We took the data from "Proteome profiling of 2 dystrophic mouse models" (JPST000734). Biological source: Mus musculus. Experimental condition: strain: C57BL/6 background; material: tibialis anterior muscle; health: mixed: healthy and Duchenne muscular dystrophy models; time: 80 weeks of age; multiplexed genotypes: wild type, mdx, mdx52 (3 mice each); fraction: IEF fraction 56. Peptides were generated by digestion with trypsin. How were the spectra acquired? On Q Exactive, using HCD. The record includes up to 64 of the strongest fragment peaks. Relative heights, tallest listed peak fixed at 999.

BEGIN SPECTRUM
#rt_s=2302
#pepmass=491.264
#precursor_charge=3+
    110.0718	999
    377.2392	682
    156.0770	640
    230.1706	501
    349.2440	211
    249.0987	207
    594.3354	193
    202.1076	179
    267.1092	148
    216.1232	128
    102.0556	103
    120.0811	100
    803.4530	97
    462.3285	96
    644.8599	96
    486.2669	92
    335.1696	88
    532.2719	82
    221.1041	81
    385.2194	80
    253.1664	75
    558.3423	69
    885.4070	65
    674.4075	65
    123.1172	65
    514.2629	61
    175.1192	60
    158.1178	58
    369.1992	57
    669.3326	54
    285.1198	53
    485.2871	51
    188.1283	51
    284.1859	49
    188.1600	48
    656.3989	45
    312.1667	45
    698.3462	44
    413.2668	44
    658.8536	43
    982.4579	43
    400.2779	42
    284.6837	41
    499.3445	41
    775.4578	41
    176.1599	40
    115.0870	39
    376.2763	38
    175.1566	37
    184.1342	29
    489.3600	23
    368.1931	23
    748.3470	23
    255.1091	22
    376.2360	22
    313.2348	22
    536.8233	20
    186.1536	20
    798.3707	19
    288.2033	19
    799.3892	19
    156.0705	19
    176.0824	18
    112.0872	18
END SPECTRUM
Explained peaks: 102.0556 -> imm E | 110.0718 -> imm H | 112.0872 -> imm R-NH3 | 120.0811 -> imm F | 156.0770 -> y1 | 230.1706 -> tag ion | 267.1092 -> y2-H2O | 285.1198 -> y2 | 335.1696 -> y5^2 | 349.2440 -> a1 | 377.2392 -> b1 | 385.2194 -> int. LRD | 462.3285 -> a2 | 486.2669 -> int. SELR | 514.2629 -> int. ELRD | 536.8233 -> b7^2 | 594.3354 -> b8^2 | 656.3989 -> b4-H2O | 658.8536 -> b9^2 | 669.3326 -> y5 | 674.4075 -> b4 | 698.3462 -> int. PSELRD | 775.4578 -> a5 | 798.3707 -> y6 | 803.4530 -> b5 | 885.4070 -> y7 | 982.4579 -> y8
Peptide candidates: {"(tmt)-FLPSELRDEH": "99%"}
Theoretical neutral mass: 1470.7670 Da
Explained intensity: 70%
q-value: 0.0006
Source protein: Talin-1 (Tln1, P26039)
Position in protein: 2532-2541
Order taken from the database: L6-R7